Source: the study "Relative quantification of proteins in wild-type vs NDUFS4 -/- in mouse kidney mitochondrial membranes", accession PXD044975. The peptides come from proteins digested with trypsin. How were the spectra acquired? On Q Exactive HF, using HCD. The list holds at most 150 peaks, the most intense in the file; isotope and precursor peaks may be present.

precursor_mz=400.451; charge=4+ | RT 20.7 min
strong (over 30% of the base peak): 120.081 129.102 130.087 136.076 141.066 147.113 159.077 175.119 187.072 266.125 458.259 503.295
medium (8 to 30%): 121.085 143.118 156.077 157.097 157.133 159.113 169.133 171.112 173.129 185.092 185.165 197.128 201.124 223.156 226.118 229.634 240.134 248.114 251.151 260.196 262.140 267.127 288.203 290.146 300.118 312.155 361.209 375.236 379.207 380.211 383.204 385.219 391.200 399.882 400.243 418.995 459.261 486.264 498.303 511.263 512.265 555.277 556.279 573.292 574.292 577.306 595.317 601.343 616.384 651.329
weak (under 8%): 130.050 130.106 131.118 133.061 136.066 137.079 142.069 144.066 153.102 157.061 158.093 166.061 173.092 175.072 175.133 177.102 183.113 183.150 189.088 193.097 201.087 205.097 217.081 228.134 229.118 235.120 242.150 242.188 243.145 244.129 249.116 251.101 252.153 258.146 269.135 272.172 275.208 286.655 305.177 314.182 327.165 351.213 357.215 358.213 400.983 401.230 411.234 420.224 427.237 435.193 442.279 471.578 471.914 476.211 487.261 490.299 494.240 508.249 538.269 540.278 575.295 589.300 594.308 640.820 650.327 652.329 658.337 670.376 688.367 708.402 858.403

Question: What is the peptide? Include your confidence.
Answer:
  ADPSDYNKIHPVDK - 0.99

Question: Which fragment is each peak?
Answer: 147.113 y_1 +K, 262.140 y_2 +D, 361.209 y_3 +V, 458.259 y_4 +P, 229.634 y_4^2, 595.317 y_5 +H, 708.402 y_6 +I, 658.337 y_11^2, 471.578 y_12^3 +P, 187.072 b_2 +AD, 129.102 y_1-H2O, 130.087 y_1-NH3, 244.129 y_2-H2O, 577.306 y_5-H2O, 159.077 a_2, 300.118 int(DPS), 312.155 int(PVD), 136.076 immonium Y, 130.106 y_1-H2O isotope, 137.079 immonium Y isotope, 459.261 y_4 isotope, 471.914 y_12^3 isotope

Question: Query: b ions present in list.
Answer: b2.

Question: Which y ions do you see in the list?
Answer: y1, y2, y3, y4, y5, y6, y11 and y12.

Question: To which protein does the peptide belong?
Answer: Aconitate hydratase, mitochondrial (Aco2, Q99KI0), residues 710 to 723.